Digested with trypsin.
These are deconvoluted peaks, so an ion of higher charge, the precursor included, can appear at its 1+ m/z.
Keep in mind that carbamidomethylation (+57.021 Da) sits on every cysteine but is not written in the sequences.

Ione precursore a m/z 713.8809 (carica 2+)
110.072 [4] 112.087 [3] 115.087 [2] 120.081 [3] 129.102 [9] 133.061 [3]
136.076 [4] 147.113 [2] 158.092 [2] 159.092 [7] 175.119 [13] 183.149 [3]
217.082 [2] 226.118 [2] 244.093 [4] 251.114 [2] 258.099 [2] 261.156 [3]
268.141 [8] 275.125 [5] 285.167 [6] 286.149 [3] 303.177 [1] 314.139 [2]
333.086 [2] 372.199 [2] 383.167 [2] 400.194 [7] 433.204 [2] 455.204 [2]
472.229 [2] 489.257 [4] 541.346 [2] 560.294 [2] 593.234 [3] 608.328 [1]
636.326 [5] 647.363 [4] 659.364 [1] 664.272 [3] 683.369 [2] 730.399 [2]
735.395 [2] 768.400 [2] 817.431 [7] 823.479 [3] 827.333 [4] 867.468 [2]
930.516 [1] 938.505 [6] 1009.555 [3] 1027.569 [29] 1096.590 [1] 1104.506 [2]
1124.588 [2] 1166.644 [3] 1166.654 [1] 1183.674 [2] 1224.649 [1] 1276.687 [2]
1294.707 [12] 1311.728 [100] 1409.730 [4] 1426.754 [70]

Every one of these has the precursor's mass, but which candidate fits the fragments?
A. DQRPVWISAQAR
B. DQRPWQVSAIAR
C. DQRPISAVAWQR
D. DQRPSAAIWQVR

Answer C: DQRPISAVAWQR.

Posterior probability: 99%
Peaks accounted for:
| m/z | ion |
|---|---|
| 112.087 | imm(R-NH3) |
| 158.092 | y1-NH3 |
| 159.092 | imm(W) |
| 175.119 | y1 |
| 244.093 | b2 |
| 285.167 | y2-H2O |
| 286.149 | y2-NH3 |
| 303.177 | y2 |
| 372.199 | a3 |
| 383.167 | b3-NH3 |
| 400.194 | b3 |
| 472.229 | y3-NH3 |
| 489.257 | y3 |
| 560.294 | y4 |
| 647.363 | y11-H2O++ |
| 659.364 | y5 |
| 730.399 | y6 |
| 768.400 | b7 |
| 817.431 | y7 |
| 867.468 | b8 |
| 930.516 | y8 |
| 938.505 | b9 |
| 1009.555 | y9-H2O |
| 1027.569 | y9 |
| 1096.590 | a10 |
| 1124.588 | b10 |
| 1166.644 | y10-NH3 |
| 1183.674 | y10 |
| 1294.707 | y11-NH3 |
| 1311.728 | y11 |
| 1426.754 | precursor |